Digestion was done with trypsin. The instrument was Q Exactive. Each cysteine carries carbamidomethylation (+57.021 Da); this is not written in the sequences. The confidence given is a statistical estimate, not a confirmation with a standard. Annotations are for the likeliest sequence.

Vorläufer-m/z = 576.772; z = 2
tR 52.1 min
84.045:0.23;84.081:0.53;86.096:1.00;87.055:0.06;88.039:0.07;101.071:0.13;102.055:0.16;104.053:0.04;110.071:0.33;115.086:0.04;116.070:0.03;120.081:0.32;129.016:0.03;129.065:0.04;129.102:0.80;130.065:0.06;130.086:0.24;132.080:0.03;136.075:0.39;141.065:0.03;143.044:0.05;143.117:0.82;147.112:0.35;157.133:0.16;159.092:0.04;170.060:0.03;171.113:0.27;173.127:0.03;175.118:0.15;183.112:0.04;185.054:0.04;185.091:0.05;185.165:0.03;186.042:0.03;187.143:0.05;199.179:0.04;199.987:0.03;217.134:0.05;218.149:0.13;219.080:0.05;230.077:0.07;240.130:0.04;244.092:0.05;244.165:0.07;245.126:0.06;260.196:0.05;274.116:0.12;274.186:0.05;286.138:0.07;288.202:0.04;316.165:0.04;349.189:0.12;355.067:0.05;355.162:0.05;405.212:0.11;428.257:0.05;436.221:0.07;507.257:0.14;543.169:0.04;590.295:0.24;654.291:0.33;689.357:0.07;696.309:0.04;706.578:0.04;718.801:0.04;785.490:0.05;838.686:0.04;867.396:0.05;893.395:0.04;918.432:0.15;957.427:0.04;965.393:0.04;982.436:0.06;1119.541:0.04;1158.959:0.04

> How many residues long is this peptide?
11 amino acid residues.

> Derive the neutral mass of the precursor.
Taking the proton mass 1.00728 off the m/z and then multiplying by 2 gives 1151.529 Da.

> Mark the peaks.
y1 +K 147.11
y2 +A 218.15
y3 +M 349.19
y4 +S 436.22
y5 +A 507.26
y6 +M(ox) 654.29
y8 +NV 867.40
y9 +D 982.44
b2 +GL 171.11
b3 +D 286.14
y1-18 129.10
y1-17 130.09
y5-18^2 245.13
y6-64 590.30
y7-64 689.36
y9-64 918.43
y9-17 965.39
a2 143.12
imm. K-17 84.08
imm. L/I 86.10
imm. N 87.06
imm. D 88.04
imm. M 104.05

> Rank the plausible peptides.
GLDNVM(ox)ASMAK
Confidence: 99%

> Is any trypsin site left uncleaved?
No site was missed.